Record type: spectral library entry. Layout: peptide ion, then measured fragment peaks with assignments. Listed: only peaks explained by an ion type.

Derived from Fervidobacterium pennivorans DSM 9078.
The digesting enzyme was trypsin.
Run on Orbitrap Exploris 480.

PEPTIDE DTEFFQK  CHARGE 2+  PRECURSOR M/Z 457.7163
(120.081,912) <immonium F>
(129.102,727) <y1-18>
(130.086,264) <y1-17>
(147.113,412) <y1>
(189.087,999) <a2>
(199.071,499) <b2-18>
(203.102,117) <int. TE-28>
(213.087,96) <int. TE-18>
(217.082,304) <b2>
(231.097,56) <int. TE>
(249.123,108) <int. EF-28>
(257.161,231) <y2-18>
(258.144,444) <y2-17>
(259.109,81) <int. EF-18>
(267.149,110) <int. FF-28>
(275.171,302) <y2>
(276.134,210) <int. FQ>
(277.116,188) <int. EF>
(295.144,77) <int. FF>
(328.114,250) <b3-18>
(346.124,61) <b3>
(406.173,62) <int. EFF-18>
(422.239,350) <y3>
(423.203,55) <int. FFQ>
(424.188,54) <int. EFF>
(552.282,52) <y4-17>
(569.307,429) <y4>
(680.340,148) <y5-18>
(698.349,389) <y5>
Match confidence: 99%

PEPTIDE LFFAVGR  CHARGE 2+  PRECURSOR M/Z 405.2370
(120.081,999) <immonium F>
(158.092,48) <y1-17>
(175.119,151) <y1>
(191.117,38) <int. FA-28>
(215.113,50) <y2-17>
(219.113,76) <int. FA>
(232.140,28) <y2>
(233.165,467) <a2>
(261.158,110) <b2>
(267.149,123) <int. FF-28>
(295.142,48) <int. FF>
(314.183,73) <y3-17>
(318.181,23) <int. FAV>
(331.207,109) <y3>
(402.245,259) <y4>
(532.291,28) <y5-17>
(549.313,885) <y5>
(696.377,212) <y6>
Match confidence: 99%

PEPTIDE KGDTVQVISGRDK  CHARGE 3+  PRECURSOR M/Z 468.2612
(129.103,433) <y1-18>
(130.087,149) <y1-17>
(147.113,172) <y1>
(274.104,38) <int. GDT>
(281.652,71) <y5^2+>
(301.154,75) <b3>
(315.168,103) <b6^2+>
(338.197,77) <y6^2+>
(384.190,71) <b4-18>
(385.178,36) <b4-17>
(402.199,130) <b4>
(457.250,39) <y4-18>
(473.277,59) <a5>
(475.265,124) <y4>
(483.258,95) <b5-18>
(501.269,363) <b5>
(544.288,39) <y5-18>
(562.297,999) <y5>
(611.312,60) <b6-18>
(612.303,149) <b6-17>
(629.327,361) <b6>
(675.382,603) <y6>
(700.397,60) <a7>
(711.376,86) <b7-17>
(728.394,257) <b7>
(757.418,40) <y7-17>
(774.449,280) <y7>
(885.489,45) <y8-17>
(902.505,71) <y8>
Match confidence: 99%

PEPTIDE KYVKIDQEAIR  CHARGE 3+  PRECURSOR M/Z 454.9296
(136.076,763) <immonium Y>
(175.119,999) <y1>
(359.240,320) <y3>
(429.245,532) <b7-18^2+>
(449.254,496) <prec-17^3+>
(486.778,518) <y8^2+>
(488.284,323) <y4>
(536.317,358) <y9^2+>
(599.315,253) <y5-17>
(616.341,413) <y5>
(617.842,261) <y10^2+>
(731.366,632) <y6>
(844.452,728) <y7>
(972.544,436) <y8>
Match confidence: 99%